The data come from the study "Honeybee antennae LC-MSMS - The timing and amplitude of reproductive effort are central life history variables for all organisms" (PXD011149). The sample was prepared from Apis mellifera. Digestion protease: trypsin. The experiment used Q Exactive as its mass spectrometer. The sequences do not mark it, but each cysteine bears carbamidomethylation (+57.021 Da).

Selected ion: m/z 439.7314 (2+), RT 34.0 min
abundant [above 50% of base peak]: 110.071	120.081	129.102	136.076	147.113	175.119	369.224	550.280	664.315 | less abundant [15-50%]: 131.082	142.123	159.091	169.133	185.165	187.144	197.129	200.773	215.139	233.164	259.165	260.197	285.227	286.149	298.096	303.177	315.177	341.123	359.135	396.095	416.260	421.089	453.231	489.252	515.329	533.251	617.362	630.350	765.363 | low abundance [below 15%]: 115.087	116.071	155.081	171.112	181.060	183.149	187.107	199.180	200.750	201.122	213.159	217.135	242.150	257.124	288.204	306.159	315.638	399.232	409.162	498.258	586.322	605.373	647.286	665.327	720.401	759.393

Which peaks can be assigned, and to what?
* 175.119 = y1
* 306.159 = y2
* 453.231 = y3
* 550.280 = y4
* 765.363 = y6
* 215.139 = b2
* 533.251 = y4-NH3
* 197.129 = b2-H2O
* 187.144 = a2
* 120.081 = immonium F

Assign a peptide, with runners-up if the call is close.
LTNPFMR
Conf.: 99%

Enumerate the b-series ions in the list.
b2.

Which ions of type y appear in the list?
y1, y2, y3, y4 and y6.

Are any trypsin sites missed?
No missed sites.